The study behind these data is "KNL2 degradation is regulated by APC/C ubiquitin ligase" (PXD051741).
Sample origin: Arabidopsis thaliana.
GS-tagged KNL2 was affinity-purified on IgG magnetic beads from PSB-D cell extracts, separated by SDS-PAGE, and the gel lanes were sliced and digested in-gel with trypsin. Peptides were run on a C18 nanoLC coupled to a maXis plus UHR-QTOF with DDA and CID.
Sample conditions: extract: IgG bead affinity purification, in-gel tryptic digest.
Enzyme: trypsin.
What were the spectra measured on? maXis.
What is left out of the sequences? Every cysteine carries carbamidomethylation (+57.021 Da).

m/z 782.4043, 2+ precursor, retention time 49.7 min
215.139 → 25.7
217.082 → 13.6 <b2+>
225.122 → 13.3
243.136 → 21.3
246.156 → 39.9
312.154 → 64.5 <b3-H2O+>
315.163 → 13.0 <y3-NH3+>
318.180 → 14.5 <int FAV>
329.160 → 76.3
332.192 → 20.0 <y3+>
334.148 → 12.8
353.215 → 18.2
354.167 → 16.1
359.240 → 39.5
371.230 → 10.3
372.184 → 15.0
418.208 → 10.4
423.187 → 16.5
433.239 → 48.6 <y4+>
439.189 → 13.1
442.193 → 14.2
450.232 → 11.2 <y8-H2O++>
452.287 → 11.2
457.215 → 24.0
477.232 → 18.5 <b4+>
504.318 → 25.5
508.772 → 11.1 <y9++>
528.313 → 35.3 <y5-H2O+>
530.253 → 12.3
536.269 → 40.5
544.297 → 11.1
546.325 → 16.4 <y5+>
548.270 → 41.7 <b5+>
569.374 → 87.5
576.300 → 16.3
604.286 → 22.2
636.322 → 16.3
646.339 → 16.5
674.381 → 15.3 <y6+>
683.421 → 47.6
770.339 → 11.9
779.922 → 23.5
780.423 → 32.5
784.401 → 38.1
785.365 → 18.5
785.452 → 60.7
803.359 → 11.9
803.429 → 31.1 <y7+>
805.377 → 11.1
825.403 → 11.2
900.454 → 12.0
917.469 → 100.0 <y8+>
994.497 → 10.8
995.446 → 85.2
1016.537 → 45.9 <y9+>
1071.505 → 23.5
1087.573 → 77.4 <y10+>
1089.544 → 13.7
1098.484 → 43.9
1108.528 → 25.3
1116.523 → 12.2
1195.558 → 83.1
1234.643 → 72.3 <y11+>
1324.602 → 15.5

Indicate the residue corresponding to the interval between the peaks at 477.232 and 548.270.
The observed gap, 71.038, agrees with the residue mass of alanine (A), 71.037.

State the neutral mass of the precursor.
(m/z − 1.00728) × 2 = 1562.794 Da.

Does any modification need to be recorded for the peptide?
No, there is none to report.

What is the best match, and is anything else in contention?
- DTIFAVNEQLTNAK (99%)

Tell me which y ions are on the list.
y3, y4, y5, y6, y7, y8, y9, y10 and y11.